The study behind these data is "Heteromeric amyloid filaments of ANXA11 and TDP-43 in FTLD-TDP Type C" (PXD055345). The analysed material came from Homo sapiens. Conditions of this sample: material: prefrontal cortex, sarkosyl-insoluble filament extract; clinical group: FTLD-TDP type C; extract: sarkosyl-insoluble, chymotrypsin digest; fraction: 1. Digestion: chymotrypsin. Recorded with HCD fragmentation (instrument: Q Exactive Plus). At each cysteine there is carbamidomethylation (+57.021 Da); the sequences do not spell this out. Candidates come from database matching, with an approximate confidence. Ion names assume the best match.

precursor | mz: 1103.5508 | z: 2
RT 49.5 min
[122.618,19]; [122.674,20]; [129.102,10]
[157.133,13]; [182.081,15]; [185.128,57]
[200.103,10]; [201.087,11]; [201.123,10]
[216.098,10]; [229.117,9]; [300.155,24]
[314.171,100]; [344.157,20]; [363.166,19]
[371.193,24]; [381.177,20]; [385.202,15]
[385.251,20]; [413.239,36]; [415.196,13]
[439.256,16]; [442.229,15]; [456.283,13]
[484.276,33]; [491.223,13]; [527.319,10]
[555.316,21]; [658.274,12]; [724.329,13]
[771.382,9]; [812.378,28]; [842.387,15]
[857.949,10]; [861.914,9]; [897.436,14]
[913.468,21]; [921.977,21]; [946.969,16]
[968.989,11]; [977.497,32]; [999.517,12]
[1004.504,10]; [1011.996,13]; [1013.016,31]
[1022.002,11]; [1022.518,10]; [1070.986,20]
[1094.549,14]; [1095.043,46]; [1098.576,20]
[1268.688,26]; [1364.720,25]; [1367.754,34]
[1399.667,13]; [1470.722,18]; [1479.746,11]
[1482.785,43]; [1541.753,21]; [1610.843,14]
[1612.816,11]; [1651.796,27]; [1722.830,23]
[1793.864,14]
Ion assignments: 182.081 y1 +Y, 381.177 y3 +QA, 724.329 y6 +QSQ, 1364.720 y12, 1479.746 y13 +D, 1651.796 y15 +GD, 1722.830 y16 +A, 861.914 y16^2+, 1793.864 y17 +A, 897.436 y17^2+, 946.969 y18^2+ +V, 185.128 b2 +LA, 314.171 b3 +E, 413.239 b4 +V, 484.276 b5 +A, 555.316 b6 +A, 842.387 b9 +GDD, 1098.576 b11 +KK, 1268.688 b13 +GI, 1367.754 b14 +V, 1482.785 b15 +D, 1610.843 b16 +Q, 913.468 b18^2+ +SQ, 977.497 b19^2+ +Q, 1013.016 b20^2+ +A, 363.166 y3-H2O, 491.223 y4-H2O, 968.989 b19-NH3^2+, 1004.504 b20-NH3^2+, 157.133 a2, 456.283 a5, 527.319 a6, 1094.549 prec-H2O^2+, 1095.043 prec-NH3^2+, 200.103 int QA, 201.087 int AE, 201.123 int EV-CO, 216.098 int QS, 229.117 int EV, 300.155 int AEV, 344.157 int QSQ, 371.193 int AEVA, 415.196 int SQQA
Possible identities:
1. LAEVAAGDDKKGIVDQSQQAY, 99%
Molecular formula: C94H152N26O35; Intensity explained: 75%; Backbone bonds with an ion: 15 of 20; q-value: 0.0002; Measured neutral mass: 2205.087 Da; Order not fixed by the main ion series: L1-A2, G7-D8, G12-I13, S17-Q18